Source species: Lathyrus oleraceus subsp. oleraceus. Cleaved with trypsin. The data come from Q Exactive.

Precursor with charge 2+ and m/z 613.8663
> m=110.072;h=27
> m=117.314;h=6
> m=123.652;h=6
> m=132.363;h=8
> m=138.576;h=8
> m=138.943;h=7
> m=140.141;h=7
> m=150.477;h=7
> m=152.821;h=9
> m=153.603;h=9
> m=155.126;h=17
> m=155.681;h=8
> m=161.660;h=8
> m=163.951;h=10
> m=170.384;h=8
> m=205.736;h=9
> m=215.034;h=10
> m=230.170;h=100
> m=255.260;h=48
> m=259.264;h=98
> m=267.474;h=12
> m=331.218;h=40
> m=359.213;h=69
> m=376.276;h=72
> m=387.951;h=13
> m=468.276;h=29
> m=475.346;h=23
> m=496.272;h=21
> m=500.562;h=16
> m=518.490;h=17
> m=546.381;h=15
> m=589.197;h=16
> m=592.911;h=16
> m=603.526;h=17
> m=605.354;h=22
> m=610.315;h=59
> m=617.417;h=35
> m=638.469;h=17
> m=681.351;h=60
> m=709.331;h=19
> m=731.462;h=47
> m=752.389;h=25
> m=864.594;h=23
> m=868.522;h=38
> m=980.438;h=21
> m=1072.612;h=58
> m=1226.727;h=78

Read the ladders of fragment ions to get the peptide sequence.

The 2+ precursor ion, m/z 613.8663, has neutral mass 1225.718 Da.

y ions: C-terminus first, starting mass water plus a proton (19.018):
y1 376.276: +357.258 = K(+229.16)
y2 475.346: +99.070 = V
y3 546.381: +71.035 = A
y4 617.417: +71.036 = A
y5 731.462: +114.045 = N
y6 868.522: +137.060 = H
MH+ minus the last y ion: 358.20 = E with the terminal +229.16

b ladder (N-terminus first), start = proton (1.007):
b1 359.213: +358.206 = E with the terminal +229.16
b2 496.272: +137.059 = H
b3 610.315: +114.043 = N
b4 681.351: +71.036 = A
b5 752.389: +71.038 = A
Between the last b ion and the whole peptide (MH+ - H2O): 456.33 = possibly K(+229.16) + V

The peptide that matches is [+229.1629]-EHNAAVK[+229.1629], with a calculated mass of 1225.718 Da.

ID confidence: almost certain, 99%
Assignments: H immonium 110.07; intact tag 230.17; a1 331.22; b1 359.21; y1 376.28; a2 468.28; y2 475.35; b2 496.27; y3 546.38; p-NH3++ 605.35; b3 610.32; y4 617.42; b4 681.35; y5 731.46; b5 752.39; y6 868.52; p 1226.73